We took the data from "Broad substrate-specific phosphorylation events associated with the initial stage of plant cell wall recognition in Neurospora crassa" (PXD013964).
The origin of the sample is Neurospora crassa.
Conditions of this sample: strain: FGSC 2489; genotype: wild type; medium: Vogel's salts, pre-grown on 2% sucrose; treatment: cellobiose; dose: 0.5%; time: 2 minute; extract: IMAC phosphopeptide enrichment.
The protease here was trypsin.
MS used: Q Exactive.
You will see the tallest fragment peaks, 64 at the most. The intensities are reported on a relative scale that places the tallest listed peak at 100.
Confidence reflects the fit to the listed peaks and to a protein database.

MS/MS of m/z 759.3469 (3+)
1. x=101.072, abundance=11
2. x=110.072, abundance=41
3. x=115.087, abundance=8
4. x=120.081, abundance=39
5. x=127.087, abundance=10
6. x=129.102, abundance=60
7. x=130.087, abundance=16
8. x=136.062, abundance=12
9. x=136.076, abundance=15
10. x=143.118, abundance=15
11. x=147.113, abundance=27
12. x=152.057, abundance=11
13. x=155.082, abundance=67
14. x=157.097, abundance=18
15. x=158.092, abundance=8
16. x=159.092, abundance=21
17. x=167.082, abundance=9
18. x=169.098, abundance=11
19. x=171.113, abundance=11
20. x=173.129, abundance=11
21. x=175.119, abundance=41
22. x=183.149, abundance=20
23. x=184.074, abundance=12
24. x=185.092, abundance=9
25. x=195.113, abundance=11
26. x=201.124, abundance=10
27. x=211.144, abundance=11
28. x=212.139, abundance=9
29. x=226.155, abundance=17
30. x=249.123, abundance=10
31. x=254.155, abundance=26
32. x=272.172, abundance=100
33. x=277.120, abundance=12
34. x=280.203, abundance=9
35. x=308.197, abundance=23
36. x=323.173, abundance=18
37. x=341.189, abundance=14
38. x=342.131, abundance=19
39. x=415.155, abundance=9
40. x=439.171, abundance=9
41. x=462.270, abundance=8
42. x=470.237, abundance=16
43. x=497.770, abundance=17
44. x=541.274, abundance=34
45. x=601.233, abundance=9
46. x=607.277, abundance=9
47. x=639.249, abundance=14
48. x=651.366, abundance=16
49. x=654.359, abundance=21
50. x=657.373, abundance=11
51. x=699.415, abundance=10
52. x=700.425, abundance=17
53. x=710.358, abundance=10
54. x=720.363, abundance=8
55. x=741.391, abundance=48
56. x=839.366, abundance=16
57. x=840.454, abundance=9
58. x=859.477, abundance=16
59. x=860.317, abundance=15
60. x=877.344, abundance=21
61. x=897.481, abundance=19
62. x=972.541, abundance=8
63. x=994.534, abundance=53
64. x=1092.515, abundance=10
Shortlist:
#1 FEWNDNAPPLPGVSLAES[+79.9663]PR, probability 90%
Modified residues: phosphorylation on S18; Elemental formula: C99H147N26O34P; Calculated monoisotopic mass: 2275.0311 Da; Precursor mass error: -5.4 ppm; Explained intensity: 68%; Protein match: Chitin synthase activator (NCU09322, V5IRJ9); Residues: 38-57; Species: Neurospora crassa; Observed mass: 2275.019 Da; Order taken from the database: F1-E2, W3-A7, P8-L10, P11-V13, S14-L15, A16-E17
Marked peaks: 175.119 y1+ | 272.172 y2+ | 439.171 y3+ | 639.249 y5+ | 839.366 y7+ | 1092.515 y10+ | 277.120 b2+ | 877.344 b7+ | 158.092 y1-NH3+ | 341.189 y3-H3PO4+ | 470.237 y4-H3PO4+ | 541.274 y5-H3PO4+ | 654.359 y6-H3PO4+ | 741.391 y7-H3PO4+ | 840.454 y8-H3PO4+ | 897.481 y9-H3PO4+ | 994.534 y10-H3PO4+ | 497.770 y10-H3PO4++ | 651.366 y13-H3PO4++ | 860.317 b7-NH3+ | 249.123 a2+ | 127.087 int PG-CO | 129.102 int GV-CO | 155.082 int PG | 157.097 int GV | 169.098 int AP | 173.129 int SL-CO | 183.149 int PL-CO | 195.113 int PP | 201.124 int SL | 211.144 int PL | 308.197 int PPL | 415.155 int NDNA | 462.270 int PPLPG | 120.081 imm. F | 159.092 imm. W